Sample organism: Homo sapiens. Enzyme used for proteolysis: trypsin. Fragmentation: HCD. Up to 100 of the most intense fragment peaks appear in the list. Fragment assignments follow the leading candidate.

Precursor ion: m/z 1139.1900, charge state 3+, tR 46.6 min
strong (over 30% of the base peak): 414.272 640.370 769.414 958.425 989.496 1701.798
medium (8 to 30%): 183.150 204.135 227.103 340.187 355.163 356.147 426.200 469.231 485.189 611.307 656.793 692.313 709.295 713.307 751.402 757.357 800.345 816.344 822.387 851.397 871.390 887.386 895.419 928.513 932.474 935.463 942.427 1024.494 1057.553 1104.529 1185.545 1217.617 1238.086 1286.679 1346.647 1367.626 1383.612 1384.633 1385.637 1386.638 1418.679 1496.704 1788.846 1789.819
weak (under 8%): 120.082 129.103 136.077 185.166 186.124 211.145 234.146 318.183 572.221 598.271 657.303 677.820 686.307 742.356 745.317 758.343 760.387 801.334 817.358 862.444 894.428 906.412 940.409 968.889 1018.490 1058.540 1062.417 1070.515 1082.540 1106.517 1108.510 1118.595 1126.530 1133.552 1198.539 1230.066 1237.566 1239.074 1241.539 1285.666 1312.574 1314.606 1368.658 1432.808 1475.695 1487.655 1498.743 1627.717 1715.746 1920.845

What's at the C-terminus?
Lysine, i.e. K.

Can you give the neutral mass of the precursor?
Mass (neutral) 3414.548 Da, computed as (m/z − 1.00728) × 3.

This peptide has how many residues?
Length: 32 residues.

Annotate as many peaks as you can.
| m/z | ion |
|---|---|
| 640.370 | y6 |
| 414.272 | y4 |
| 989.496 | y9 |
| 958.425 | b9 |
| 1701.798 | y15 |
| 769.414 | y7 |
| 355.163 | internal PAAD |
| 1104.529 | y10 |
| 751.402 | y7-H2O |
| 1217.617 | y11 |
| 204.135 | y2 |
| 851.397 | y15++ |
| 1383.612 | b14 |
| 1788.846 | y16 |
| 932.474 | y8 |
| 887.386 | b8 |
| 713.307 | internal PEEELD |
| 340.187 | internal PLE |
| 469.231 | internal PLEE |
| 356.147 | internal PEE |
| 227.103 | internal PE |
| 485.189 | internal PEEE |
| 1346.647 | y12 |
| 1496.704 | b15 |
| 611.307 | b6 |
| 426.200 | internal PAADA |
| 183.150 | internal PL-CO |
| 940.409 | b9-H2O |
| 1126.530 | b11 |
| 1475.695 | y13 |
| 758.343 | b7 |
| 1312.574 | b13 |
| 894.428 | b9-CH4SO |
| 1108.510 | b11-H2O |
| 186.124 | y2-H2O |
| 1133.552 | b12-CH4SO |
| 136.077 | immonium Y |
| 129.103 | y1-H2O |
| 211.145 | internal PL |
| 598.271 | internal PEEEL |

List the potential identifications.
  AAPLEEM[Oxidation]EAPAADAIMSPEEELDGYEPEPLGK [confident]

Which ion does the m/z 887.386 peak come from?
The ion observed at m/z 887.386 is b8. It represents the first 8 residues (AAPLEEME), charge 1+.

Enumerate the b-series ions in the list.
b6, b7, b8, b9, b11, b13, b14 and b15.